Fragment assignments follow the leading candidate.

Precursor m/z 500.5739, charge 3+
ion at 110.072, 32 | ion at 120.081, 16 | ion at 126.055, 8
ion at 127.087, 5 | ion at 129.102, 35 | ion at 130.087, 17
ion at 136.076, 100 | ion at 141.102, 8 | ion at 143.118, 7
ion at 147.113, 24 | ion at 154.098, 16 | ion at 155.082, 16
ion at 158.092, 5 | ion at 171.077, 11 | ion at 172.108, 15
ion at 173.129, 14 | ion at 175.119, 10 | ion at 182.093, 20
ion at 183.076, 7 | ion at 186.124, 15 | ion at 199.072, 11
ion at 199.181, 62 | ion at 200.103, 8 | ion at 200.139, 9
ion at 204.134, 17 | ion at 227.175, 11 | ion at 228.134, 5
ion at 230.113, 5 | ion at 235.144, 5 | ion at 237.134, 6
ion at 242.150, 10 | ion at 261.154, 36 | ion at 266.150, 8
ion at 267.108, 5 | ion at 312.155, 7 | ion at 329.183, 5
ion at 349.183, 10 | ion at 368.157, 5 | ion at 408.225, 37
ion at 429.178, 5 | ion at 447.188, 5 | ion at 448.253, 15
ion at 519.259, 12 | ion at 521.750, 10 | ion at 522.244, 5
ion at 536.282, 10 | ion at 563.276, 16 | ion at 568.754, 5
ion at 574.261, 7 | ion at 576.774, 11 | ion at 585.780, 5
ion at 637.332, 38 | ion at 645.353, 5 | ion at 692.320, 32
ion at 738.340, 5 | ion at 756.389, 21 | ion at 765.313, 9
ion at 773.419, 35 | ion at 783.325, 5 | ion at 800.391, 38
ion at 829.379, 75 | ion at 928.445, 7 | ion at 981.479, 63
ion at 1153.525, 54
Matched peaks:
829.379,y7
1153.525,y10-NH3
692.320,y6
110.072,immonium H
563.276,y5
448.253,y4
576.774,y10-H2O 2+
199.072,b2-H2O
175.119,y1
349.183,y3
521.750,y9 2+
928.445,y8
312.155,b3-H2O
329.183,SLQ internal
585.780,y10 2+
158.092,y1-NH3
ID: ESLQNVHEDVSSR
Chance of being right: 0.99
Alternative assignments: none found
Monoisotopic mass: 1498.7012 Da; Mass error: -0.9 ppm; Share of listed intensity explained: 27%; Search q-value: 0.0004; Species: Mus musculus; Residues the ladder does not order: E1-L3

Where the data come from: The sample analysed here came from Mus musculus. The sample: strain: NOD; material: pancreatic islets. Enzyme used for proteolysis: trypsin. Data acquired on timsTOF. Multiply charged fragments may be listed at their singly charged m/z, since the data were charge-deconvoluted.